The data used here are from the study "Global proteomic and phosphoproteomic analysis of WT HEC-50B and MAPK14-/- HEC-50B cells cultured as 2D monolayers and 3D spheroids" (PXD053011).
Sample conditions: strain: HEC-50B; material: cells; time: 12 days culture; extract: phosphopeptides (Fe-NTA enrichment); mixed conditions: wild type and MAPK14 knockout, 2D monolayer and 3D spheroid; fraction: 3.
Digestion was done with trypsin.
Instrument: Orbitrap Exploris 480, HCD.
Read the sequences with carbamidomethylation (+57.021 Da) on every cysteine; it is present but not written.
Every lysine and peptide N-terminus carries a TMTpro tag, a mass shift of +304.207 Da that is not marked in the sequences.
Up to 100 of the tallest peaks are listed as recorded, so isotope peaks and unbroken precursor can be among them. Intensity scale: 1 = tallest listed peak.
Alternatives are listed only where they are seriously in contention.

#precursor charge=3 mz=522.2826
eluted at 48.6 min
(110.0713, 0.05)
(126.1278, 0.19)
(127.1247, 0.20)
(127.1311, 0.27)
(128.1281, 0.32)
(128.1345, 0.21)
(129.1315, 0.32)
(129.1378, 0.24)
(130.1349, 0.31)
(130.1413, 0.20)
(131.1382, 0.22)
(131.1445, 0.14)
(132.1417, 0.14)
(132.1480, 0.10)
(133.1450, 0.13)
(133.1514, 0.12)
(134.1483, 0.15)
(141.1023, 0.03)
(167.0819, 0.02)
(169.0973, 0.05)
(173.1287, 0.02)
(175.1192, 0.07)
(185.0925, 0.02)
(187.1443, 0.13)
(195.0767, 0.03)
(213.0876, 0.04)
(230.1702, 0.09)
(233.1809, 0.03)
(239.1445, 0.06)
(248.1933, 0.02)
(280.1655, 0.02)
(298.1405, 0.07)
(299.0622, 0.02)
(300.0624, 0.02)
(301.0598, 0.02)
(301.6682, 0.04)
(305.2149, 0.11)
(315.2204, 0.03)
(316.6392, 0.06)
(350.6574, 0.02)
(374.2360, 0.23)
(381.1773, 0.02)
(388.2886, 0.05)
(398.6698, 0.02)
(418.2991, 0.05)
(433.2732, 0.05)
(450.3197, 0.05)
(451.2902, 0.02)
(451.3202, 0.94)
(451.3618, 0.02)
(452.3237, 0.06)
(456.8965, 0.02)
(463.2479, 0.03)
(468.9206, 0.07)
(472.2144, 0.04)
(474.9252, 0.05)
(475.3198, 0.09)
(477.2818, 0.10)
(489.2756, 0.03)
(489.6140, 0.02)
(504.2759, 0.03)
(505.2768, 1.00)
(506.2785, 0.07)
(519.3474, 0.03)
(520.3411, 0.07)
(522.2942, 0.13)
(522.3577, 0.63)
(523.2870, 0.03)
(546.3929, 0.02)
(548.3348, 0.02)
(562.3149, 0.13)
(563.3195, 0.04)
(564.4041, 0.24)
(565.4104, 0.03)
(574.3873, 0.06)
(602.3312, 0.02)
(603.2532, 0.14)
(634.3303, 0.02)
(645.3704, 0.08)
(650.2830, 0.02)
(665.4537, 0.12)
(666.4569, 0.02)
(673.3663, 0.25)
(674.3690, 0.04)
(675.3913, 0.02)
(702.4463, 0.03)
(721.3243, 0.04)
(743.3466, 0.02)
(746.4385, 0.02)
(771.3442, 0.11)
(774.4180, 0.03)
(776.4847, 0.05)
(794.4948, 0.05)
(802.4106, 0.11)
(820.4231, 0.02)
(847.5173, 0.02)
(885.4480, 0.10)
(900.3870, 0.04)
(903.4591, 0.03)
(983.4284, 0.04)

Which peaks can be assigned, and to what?
451.3202 y1, 564.4041 y2, 665.4537 y3, 794.4948 y4, 433.2732 y5++, 472.2144 b1, 603.2532 b2, 771.3442 b4, 900.3870 b5, 546.3929 y2-H2O, 776.4847 y4-H2O, 847.5173 y5-H2O, 505.2768 b2-H3PO4, 602.3312 b3-H3PO4, 673.3663 b4-H3PO4, 802.4106 b5-H3PO4, 903.4591 b6-H3PO4, 983.4284 b6-H2O, 743.3466 a4, 141.1023 internal PA-CO, 169.0973 internal PA, 298.1405 internal PAE, 305.2149 whole tag, 126.1278 tag reporter, 127.1247 tag reporter, 127.1311 tag reporter, 128.1281 tag reporter, 128.1345 tag reporter, 129.1315 tag reporter, 129.1378 tag reporter, 130.1349 tag reporter, 130.1413 tag reporter, 131.1382 tag reporter, 131.1445 tag reporter, 132.1417 tag reporter, 132.1480 tag reporter, 133.1450 tag reporter, 133.1514 tag reporter, 134.1483 tag reporter, 452.3237 y1 iso1, 506.2785 b2-H3PO4 iso1, 565.4104 y2 iso1, 666.4569 y3 iso1, 674.3690 b4-H3PO4 iso1

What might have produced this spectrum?
S(ph)MPAETIK - near certain, 99%

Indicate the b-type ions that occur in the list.
b1, b2, b4 and b5.

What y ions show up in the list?
y1, y2, y3, y4 and y5.

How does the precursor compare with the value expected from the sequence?
Compared with the calculated m/z (522.2816), the error amounts to +2.0 ppm.